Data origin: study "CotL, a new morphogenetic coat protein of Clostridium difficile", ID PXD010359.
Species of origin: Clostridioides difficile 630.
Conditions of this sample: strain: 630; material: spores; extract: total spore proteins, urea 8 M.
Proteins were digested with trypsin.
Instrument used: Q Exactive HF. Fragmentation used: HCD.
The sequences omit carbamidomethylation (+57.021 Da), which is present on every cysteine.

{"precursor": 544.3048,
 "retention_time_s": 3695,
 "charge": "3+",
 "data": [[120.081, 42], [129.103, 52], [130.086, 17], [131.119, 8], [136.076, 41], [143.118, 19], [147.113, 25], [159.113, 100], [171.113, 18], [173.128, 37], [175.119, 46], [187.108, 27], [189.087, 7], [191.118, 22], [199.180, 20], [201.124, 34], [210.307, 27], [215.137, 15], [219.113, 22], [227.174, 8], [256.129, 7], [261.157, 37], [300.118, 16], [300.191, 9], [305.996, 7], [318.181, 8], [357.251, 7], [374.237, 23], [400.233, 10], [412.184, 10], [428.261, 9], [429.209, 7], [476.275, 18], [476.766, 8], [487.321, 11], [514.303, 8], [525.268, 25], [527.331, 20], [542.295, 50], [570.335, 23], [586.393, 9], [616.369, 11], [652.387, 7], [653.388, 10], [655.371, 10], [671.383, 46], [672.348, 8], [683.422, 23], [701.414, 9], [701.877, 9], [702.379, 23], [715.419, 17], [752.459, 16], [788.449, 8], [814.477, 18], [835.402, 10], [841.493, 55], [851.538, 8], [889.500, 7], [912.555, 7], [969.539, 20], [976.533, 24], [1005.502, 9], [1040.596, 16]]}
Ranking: {"KGENLISTSDVLIGGK": 0.99}
PTMs: none
Formula: C70H123N19O25
Precursor mass error: -0.7 ppm
Share of listed intensity explained: 29%
Bond coverage: 11 of 15
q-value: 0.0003
Protein: Cobalt-precorrin-6Y C(5)-methyltransferase (Cobalt-precorrin-6 methyltransferase) (Cobalt-precorrin-6Y methylase) (cbiE, Q180S5)
Location: 18-33
Order taken from the database: K1-N4
Matched peaks: y1-18 129.103; y1-17 130.086; y1 147.113; y2-17 187.108; y3 261.157; y4 374.237; b4-17 412.184; b4 429.209; y5 487.321; b5-17 525.268; b5 542.295; y6 586.393; b6 655.371; y7-18 683.422; y7 701.414; y8 788.449; y9 889.500; y10 976.533